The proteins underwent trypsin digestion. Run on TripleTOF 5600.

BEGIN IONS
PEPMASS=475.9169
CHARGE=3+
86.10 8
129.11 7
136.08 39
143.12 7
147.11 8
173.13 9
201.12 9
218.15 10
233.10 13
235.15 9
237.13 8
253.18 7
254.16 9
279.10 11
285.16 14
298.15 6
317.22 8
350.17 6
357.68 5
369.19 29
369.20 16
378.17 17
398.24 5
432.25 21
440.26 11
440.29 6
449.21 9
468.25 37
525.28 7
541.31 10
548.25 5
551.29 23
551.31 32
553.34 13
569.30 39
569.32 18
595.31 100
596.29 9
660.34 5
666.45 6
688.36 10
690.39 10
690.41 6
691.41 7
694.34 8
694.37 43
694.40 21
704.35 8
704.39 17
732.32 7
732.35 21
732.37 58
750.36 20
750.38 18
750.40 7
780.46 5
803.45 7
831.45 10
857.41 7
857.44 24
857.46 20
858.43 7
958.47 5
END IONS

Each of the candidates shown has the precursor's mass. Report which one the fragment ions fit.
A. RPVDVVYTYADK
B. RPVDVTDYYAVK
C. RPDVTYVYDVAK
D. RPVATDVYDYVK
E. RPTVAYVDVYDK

The answer is C, RPDVTYVYDVAK.

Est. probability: 0.99
Matched peaks:
y1+ +K: 147.11
y2+ +A: 218.15
y3+ +V: 317.22
y4+ +D: 432.25
y5+ +Y: 595.31
y5++: 298.15
y6+ +V: 694.37
y7+ +Y: 857.44
y8+ +T: 958.47
b2+ +RP: 254.16
b3+ +D: 369.19
b4+ +V: 468.25
b5+ +T: 569.30
b5++: 285.16
b6+ +Y: 732.37
b7+ +V: 831.45
y2-NH3+: 201.12
b5-H2O+: 551.29
b6-H2O++: 357.68
b10-NH3++: 596.29
a4+: 440.26
a5+: 541.31
YD internal: 279.10
imm(Y): 136.08